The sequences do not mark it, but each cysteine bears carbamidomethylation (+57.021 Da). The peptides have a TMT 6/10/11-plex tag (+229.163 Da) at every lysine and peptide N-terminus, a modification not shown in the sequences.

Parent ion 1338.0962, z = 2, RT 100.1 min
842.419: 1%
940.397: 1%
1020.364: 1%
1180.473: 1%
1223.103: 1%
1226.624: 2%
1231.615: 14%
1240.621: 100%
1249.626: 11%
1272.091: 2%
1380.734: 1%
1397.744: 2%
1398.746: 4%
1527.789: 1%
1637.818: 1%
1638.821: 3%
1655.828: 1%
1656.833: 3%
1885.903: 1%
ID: NS(+79.97)S(+79.97)INDEEPYHYTNFVK
How sure: 0.60
Runners-up: none
Neutral mass: 2674.178 Da
Peak identities: 1398.746 [y9 iso1] | 1638.821 [y11-NH3] | 1397.744 [y9] | 1655.828 [y11] | 1180.473 [b8-H3PO4] | 1637.818 [y11-H2O] | 1020.364 [b6] | 1380.734 [y9-NH3]

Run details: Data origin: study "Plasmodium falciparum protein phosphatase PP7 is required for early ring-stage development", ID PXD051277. The biological source of the sample is Plasmodium falciparum 3D7. The sample: strain: 3D7 DiCre PP7-HA:loxP; material: schizonts (saponin-lysed parasite pellet); medium: RPMI 1640 with Albumax II in human erythrocytes; extract: SMOAC phosphopeptide enrichment, basic reversed-phase fractionation; tmt channels: vehicle (DMSO) vs rapamycin-induced PP7 disruption, 5 each; fraction: fraction 4. The protease here was trypsin. Acquired on Orbitrap Eclipse with CID.